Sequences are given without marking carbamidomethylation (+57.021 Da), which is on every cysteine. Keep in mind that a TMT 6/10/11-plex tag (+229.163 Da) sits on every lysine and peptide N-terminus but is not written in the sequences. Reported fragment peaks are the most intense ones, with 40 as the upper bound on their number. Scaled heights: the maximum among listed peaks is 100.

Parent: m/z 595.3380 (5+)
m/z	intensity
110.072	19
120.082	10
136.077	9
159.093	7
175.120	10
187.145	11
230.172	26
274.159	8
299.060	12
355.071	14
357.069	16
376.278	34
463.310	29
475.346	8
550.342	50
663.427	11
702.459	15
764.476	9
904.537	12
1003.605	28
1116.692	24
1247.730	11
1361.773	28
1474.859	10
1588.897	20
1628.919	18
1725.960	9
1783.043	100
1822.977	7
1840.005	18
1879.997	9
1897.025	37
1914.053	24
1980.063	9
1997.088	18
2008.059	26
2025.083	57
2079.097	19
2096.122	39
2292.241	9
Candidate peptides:
* KDMAVLMNLNHNGQAITLSSK, probability 99%
Molecular formula: C120[13C]12H225N32[15N]3O37S2 | Precursor mass error: -0.7 ppm | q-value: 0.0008 | Protein match: ABC-type transporter, periplasmic component: NitT family (H16_A0359, Q0KER1) | Organism: Cupriavidus necator | Stretches of unproven order: K1-D2, M3-A4
Explained peaks: {"2025.083": "b14+", "550.342": "y3+", "2096.122": "b15+", "1897.025": "b13+", "376.278": "y1+", "463.310": "y2+", "1361.773": "b8+", "1003.605": "b5+", "2008.059": "b14-NH3+", "230.172": "tag ion", "1116.692": "b6+", "1588.897": "b10+", "2079.097": "b15-NH3+", "110.072": "imm. H", "1840.005": "b12+", "1997.088": "a14+", "702.459": "b2+", "904.537": "b4+", "663.427": "y4+", "1247.730": "b7+", "1474.859": "b9+", "2292.241": "b17-H2O+", "764.476": "y5+", "1725.960": "b11+", "1879.997": "b13-NH3+", "1822.977": "b12-NH3+"}

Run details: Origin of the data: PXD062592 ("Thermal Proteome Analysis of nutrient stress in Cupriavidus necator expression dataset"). Organism: Cupriavidus necator H16. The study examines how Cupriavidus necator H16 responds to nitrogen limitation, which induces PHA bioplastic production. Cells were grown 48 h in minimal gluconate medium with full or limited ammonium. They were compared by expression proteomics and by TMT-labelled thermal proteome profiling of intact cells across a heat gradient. Proteins were cut into peptides with trypsin. Recorded on Q Exactive. The peak lists were processed by MaxQuant, which moves fragments of known charge to their 1+ m/z.